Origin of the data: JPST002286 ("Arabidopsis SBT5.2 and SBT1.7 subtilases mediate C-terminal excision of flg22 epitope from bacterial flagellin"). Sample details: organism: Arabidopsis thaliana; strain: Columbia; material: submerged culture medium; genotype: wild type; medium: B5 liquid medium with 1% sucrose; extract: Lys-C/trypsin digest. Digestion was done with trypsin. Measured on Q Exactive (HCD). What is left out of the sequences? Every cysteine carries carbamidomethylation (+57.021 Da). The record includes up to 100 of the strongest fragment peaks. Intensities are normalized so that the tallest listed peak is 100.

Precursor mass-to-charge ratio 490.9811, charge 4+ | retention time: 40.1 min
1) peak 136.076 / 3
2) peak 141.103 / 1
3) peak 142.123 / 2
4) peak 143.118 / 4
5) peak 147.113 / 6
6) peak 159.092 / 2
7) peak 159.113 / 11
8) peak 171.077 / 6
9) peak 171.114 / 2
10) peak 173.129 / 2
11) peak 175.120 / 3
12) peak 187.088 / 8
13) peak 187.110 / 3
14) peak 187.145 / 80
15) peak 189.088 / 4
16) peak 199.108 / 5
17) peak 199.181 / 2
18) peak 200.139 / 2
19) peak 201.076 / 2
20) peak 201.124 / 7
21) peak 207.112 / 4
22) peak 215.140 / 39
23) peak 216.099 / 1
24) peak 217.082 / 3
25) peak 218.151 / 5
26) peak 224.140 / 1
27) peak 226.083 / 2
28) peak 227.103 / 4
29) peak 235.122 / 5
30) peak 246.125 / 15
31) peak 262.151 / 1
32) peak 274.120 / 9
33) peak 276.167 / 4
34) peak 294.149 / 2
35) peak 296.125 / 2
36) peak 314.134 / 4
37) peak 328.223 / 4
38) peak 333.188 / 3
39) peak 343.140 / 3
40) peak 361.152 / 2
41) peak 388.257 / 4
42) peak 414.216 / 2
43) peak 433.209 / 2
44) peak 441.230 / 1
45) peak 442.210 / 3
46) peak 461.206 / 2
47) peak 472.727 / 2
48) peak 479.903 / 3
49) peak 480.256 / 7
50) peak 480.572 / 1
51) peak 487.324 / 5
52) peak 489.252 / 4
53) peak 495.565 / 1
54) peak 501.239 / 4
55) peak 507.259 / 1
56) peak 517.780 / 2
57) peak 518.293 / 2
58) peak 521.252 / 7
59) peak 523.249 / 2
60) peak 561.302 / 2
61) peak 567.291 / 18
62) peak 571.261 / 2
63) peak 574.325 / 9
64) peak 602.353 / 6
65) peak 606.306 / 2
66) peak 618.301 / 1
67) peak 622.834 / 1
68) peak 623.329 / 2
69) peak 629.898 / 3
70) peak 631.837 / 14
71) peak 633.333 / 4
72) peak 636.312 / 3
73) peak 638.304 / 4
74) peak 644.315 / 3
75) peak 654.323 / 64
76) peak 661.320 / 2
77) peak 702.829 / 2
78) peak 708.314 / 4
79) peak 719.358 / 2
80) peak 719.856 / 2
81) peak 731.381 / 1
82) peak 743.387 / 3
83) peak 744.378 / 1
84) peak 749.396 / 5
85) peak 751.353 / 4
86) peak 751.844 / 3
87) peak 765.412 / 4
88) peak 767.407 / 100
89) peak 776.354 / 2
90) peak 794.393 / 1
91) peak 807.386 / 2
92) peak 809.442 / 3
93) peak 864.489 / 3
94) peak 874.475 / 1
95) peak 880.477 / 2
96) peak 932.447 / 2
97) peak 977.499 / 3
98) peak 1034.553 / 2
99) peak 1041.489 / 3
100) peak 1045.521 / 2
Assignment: SWSVPESFPHVHNYM(+15.99)K
Estimated probability: 90%
PTMs: oxidation on M15
Formula: C90H125N23O25S
Intensity explained: 16%
Cleavages seen: 12 of 15
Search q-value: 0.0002
Fragment ions: Y immonium 136.076 | y1 147.113 | W immonium 159.092 | a2 246.125 | b2 274.120 | y2 294.149 | b3-H2O 343.140 | b3 361.152 | b4-H2O 442.210 | y7++ 472.727 | y8-CH4SO++ 489.252 | y12+++ 501.239 | y4-CH4SO 507.259 | y8++ 521.252 | y4 571.261 | y10-CH4SO++ 606.306 | b11-H2O++ 618.301 | y10++ 638.304 | y5-CH4SO 644.315 | y11++ 702.829 | y5 708.314 | y6-CH4SO 743.387 | y12++ 751.353 | y6 807.386 | y8-CH4SO 977.499 | y8 1041.489
Looks chimeric with: TLLSSFASR, 2+, precursor 491.27. Ions: y1 175.120 | b2 215.140 | y2 262.151 | b3 328.223 | y3 333.188 | y4 480.256 | y5 567.291 | y6 654.323 | y7 767.407